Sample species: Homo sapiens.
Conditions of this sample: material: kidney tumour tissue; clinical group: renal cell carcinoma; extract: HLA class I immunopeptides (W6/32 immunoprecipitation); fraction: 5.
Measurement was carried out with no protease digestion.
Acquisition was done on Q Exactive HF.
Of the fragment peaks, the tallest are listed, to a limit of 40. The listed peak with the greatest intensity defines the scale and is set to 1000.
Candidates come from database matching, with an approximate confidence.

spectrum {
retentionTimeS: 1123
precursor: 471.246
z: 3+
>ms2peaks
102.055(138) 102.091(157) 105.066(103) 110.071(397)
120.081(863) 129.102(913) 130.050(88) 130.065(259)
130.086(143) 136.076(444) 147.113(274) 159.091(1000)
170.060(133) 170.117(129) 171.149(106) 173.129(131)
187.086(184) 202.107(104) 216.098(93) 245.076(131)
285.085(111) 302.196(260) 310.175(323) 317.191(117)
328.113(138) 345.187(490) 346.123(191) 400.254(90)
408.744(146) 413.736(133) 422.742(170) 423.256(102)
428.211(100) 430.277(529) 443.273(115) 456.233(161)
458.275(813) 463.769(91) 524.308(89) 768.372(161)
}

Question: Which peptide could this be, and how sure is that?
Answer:
1. RTSIWDETLYK (confident)

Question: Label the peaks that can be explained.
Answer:
m/z 102.055: immonium E
m/z 129.102: y1-H2O
m/z 130.086: y1-NH3
m/z 136.076: immonium Y
m/z 147.113: y1
m/z 159.091: immonium W
m/z 310.175: y2
m/z 317.191: a3
m/z 328.113: DET-H2O internal
m/z 345.187: b3
m/z 346.123: DET internal
m/z 423.256: y3
m/z 430.277: a4
m/z 458.275: b4
m/z 524.308: y4
m/z 768.372: y6

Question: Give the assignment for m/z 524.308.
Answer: Ion: y4. m/z: 524.308. Corresponds to the last 4 residues (TLYK), charge 1+.

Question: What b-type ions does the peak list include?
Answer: b3 and b4.

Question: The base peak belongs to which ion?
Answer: The ion at m/z 159.091 is immonium W, corresponding to the immonium ion of tryptophan.

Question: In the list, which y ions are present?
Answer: y1, y2, y3, y4 and y6.